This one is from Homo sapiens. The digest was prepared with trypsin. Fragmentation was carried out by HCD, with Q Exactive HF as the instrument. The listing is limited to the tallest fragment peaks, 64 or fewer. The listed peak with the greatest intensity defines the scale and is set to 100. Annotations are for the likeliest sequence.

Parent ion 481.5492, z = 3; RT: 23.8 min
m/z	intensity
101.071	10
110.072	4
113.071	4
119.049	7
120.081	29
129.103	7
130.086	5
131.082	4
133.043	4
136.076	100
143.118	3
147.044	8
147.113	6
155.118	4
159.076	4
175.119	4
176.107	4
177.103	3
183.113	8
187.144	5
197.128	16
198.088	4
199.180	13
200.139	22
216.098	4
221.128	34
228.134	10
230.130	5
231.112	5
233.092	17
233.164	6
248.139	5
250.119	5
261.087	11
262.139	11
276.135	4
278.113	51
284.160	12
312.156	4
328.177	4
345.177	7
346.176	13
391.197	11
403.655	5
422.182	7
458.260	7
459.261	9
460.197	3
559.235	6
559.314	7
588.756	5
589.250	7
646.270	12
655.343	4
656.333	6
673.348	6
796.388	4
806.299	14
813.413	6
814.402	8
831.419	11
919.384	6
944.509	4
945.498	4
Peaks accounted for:
* 175.12 = y1+
* 422.18 = y3+
* 559.24 = y4+
* 646.27 = y5+
* 806.30 = y6+
* 403.66 = y6++
* 919.38 = y7+
* 460.20 = y7++
* 588.76 = y9-H2O++
* 589.25 = y9-NH3++
* 231.11 = b2-H2O+
* 221.13 = a2+
* 101.07 = immonium Q
* 110.07 = immonium H
* 120.08 = immonium F
* 133.04 = immonium C(cam)
First choice: TFQFLC[Carbamidomethyl]SHSC[Carbamidomethyl]R
Chance of being right: 99%
Explained intensity: 25%
Backbone bonds with an ion: 6 of 10
Protein: Gem-associated protein 4 (GEMIN4, P57678)
Protein positions: 918-928
Order taken from the database: T1-F4, S9-C10